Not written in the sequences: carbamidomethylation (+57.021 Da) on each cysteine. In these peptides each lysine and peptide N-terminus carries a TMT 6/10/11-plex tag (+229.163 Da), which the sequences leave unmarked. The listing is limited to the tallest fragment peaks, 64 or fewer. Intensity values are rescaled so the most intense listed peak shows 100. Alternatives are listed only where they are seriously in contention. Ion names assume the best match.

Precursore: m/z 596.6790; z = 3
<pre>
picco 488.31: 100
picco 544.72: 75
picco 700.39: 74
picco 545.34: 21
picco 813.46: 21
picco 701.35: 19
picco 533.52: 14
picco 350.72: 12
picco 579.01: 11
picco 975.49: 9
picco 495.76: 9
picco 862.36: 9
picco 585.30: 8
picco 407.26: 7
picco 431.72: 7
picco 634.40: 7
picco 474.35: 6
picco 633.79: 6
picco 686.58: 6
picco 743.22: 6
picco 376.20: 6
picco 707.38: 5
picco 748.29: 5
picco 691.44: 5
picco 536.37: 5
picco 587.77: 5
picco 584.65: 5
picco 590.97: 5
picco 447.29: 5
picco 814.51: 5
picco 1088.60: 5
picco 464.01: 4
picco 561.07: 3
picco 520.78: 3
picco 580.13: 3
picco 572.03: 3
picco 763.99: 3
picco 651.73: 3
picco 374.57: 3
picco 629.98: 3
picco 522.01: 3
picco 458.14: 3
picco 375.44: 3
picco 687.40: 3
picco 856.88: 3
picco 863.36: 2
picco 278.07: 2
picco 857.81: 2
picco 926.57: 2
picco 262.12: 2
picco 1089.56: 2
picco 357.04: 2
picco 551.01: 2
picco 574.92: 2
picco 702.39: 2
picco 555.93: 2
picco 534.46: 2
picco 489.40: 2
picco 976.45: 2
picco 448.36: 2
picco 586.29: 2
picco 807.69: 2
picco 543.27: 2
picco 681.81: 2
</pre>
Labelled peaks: 262.12 (y2); 488.31 (y4); 700.39 (y6); 350.72 (y6++); 813.46 (y7); 407.26 (y7++); 926.57 (y8); 520.78 (y9++); 748.29 (b5); 862.36 (b6); 975.49 (b7); 1088.60 (b8); 544.72 (b8++); 707.38 (b11++); 763.99 (b12++); 489.40 (y4 iso1); 701.35 (y6 iso1); 814.51 (y7 iso1); 863.36 (b6 iso1); 976.45 (b7 iso1); 1089.56 (b8 iso1)
Matches:
- GNAIYNLLPDIISR (0.99)
PTMs: only the fixed ones | Formula: C78[13C]4H135N20[15N]O23 | Calculated mass: 1787.0144 Da | Cleavages seen: 7 of 13 | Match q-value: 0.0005 | Species: Homo sapiens | Residues the ladder does not order: G1-Y5, P9-D10, S13-R14

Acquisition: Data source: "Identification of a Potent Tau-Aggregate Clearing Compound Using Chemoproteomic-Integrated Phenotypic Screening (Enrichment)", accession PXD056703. The sample originates from Homo sapiens. Conditions of this sample: strain: SH-SY5Y; material: cell lysate; extract: streptavidin enrichment of probe-labelled proteins. Proteins were proteolysed with trypsin. Instrument: Orbitrap Fusion Lumos, CID. Fragment tolerance: 0.5 m/z.